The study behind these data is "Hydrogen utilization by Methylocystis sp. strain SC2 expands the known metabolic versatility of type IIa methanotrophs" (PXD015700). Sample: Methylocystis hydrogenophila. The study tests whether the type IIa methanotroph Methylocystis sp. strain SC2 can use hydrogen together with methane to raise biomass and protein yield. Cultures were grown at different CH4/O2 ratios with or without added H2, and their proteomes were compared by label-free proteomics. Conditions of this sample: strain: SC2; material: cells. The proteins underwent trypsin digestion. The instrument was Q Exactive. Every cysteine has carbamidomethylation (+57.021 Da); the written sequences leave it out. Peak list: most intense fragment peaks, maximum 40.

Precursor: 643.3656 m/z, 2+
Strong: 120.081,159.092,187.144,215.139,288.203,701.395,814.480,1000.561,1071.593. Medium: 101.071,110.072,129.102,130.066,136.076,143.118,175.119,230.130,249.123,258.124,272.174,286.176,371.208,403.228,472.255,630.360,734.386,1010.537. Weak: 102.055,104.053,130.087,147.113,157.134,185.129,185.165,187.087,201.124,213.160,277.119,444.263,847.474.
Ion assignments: 175.119 [y1 +R], 288.203 [y2 +L], 403.228 [y3 +D], 630.360 [y5 +NL], 701.395 [y6 +A], 814.480 [y7 +L], 1000.561 [y8 +W], 1071.593 [y9 +A], 215.139 [b2 +TL], 286.176 [b3 +A], 472.255 [b4 +W], 187.144 [a2], 444.263 [a4], 157.134 [int. LA-CO], 185.129 [int. LA], 230.130 [int. AW-CO], 258.124 [int. AW], 371.208 [int. LAW], 159.092 [immonium W]
Putative IDs: {"TLAWLANLDLR": "secure, 99%"}
Mods: none; Calculated mass: 1284.7190 Da; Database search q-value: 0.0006